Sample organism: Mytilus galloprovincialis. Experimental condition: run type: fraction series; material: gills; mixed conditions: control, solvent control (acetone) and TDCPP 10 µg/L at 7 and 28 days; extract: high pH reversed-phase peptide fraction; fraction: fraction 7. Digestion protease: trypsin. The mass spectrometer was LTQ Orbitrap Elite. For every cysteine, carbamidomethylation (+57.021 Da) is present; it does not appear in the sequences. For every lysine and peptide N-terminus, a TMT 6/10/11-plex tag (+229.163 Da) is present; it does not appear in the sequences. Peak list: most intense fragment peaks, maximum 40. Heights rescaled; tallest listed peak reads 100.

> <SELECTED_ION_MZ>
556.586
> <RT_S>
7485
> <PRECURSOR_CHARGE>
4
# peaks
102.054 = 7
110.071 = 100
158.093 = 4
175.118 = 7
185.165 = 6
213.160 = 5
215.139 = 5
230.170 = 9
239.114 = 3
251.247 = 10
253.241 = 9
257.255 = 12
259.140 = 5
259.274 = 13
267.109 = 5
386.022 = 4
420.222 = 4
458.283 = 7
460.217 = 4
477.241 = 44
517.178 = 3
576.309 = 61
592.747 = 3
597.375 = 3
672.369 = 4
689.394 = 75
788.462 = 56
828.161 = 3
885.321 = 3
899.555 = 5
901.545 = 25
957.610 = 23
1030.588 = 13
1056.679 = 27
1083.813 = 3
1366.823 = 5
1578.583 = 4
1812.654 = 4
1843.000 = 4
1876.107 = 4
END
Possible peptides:
- LDKAAVHEIVLVGGSTR: very strong, 99%
Formula: C93[13C]8H173N25[15N]2O28; Monoisotopic mass: 2222.3152 Da; Share of listed intensity explained: 84%
Fragment annotation: 175.12 y1 +R, 420.22 y4 +GST, 477.24 y5 +G, 576.31 y6 +V, 689.39 y7 +L, 788.46 y8 +V, 901.55 y9 +I, 1030.59 y10 +E, 458.28 b2 +LD, 957.61 b5 +KAA, 1056.68 b6 +V, 597.38 b7 2+ +H, 158.09 y1-NH3, 259.14 y2-NH3, 460.22 y5-NH3, 672.37 y7-NH3, 185.17 internal IV-CO, 213.16 internal IV, 239.11 internal HE-CO, 267.11 internal HE, 102.05 E immonium, 110.07 H immonium, 230.17 cleaved tag